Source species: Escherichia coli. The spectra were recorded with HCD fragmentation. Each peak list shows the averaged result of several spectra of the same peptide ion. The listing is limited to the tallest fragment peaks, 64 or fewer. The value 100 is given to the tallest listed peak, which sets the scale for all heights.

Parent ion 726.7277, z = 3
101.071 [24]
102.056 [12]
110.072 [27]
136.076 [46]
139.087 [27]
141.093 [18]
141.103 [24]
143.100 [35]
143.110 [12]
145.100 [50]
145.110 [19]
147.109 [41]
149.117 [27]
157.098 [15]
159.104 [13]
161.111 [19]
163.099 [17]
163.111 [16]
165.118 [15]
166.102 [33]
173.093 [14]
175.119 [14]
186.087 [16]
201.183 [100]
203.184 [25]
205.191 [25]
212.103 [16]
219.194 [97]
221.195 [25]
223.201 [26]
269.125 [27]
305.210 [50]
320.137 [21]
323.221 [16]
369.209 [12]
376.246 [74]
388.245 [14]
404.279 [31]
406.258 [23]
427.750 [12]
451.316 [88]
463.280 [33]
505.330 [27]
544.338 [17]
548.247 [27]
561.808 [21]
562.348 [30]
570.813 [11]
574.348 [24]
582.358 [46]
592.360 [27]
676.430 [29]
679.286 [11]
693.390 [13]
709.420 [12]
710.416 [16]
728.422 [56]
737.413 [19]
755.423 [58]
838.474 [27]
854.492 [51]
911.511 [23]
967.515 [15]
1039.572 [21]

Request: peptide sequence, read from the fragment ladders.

The precursor ion (m/z 726.7277, charge 3+) has a neutral mass of 2177.161 Da.

y ladder, read from the C-terminal end, beginning with water plus a proton (19.018):
y1 451.316: +432.298 = K(+304.21)
y2 582.358: +131.042 = M
y3 710.416: +128.058 = Q
y? 838.474: +128.058 = maybe Q, or A + G; order not shown
y? 967.515: +129.041 = E
End of the y ladder to MH+: 1210.65 = a stretch of undetermined residues

Stepping through the b ions from the N-terminus, beginning from a proton (1.007):
b1 406.258: +405.251 = T with the terminal +304.21
b2 505.330: +99.072 = V
b3 592.360: +87.030 = S
b4 755.423: +163.063 = Y
b5 854.492: +99.069 = V
b6 911.511: +57.019 = G
b7 1039.572: +128.061 = Q

Joining the ladders at b 1039.572 and y 967.515: 172.09 = maybe A + T; order not shown

So far the sequence reads (itraq8)-TVSYVGQ<gap 172.09>E<gap 128.058>QMK(itraq8), with masses in place of the unread parts.

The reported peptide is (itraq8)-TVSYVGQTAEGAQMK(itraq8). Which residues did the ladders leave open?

The gap of 172.09 is TA, calculated 172.085.
The gap of 128.058 is GA, calculated 128.059.
Whole peptide: calculated 2177.161 Da, measured 2177.161.

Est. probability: 0.99
Peak assignments: 101.071 [imm(Q)], 102.056 [imm(E)], 136.076 [imm(Y)], 305.210 [cleaved tag], 406.258 [b1], 451.316 [y1], 505.330 [b2], 574.348 [b3-H2O], 582.358 [y2], 592.360 [b3], 693.390 [y3-NH3], 710.416 [y3], 737.413 [b4-H2O], 755.423 [b4], 838.474 [y5], 854.492 [b5], 911.511 [b6], 967.515 [y6], 1039.572 [b7]